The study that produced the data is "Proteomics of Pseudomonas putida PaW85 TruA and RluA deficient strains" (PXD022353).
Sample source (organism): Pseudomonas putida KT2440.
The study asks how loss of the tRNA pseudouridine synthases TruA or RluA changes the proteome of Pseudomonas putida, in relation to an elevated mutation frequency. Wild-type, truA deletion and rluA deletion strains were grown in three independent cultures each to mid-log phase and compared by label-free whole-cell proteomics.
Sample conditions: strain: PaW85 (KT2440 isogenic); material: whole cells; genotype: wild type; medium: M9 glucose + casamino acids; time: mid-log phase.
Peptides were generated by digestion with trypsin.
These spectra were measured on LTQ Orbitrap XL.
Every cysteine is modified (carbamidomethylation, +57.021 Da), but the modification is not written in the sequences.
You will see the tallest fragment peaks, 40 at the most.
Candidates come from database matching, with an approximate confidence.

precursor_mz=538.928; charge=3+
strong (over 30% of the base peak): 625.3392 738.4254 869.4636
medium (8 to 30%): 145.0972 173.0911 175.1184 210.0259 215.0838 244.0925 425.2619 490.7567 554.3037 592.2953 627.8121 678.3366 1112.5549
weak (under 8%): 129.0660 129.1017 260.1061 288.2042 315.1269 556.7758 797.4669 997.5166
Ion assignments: y5 = 625.3392, y6 = 738.4254, y7 = 869.4636, y4 = 554.3037, y3 = 425.2619, int(TA) = 173.0911, y11^2 = 627.8121, y10^2 = 592.2953, y12^2 = 678.3366, int(DQ) = 244.0925, y1 = 175.1184, int(TA-CO) = 145.0972, y8-NH3^2 = 490.7567, y9 = 1112.5549, y8 = 997.5166, int(ADQ) = 315.1269, b3 = 260.1061, y2 = 288.2042, y9^2 = 556.7758, b2 = 129.0660
Top candidate: AGMTAADQMIAEHLR
P(correct): 99%
Other candidates: none in contention
Elemental formula: C66H111N21O22S2
Backbone bonds with an ion: 13 of 14
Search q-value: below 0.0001
Taxon: Pseudomonas putida
Precursor neutral mass: 1613.762 Da
Order not fixed by the main ion series: A1-G2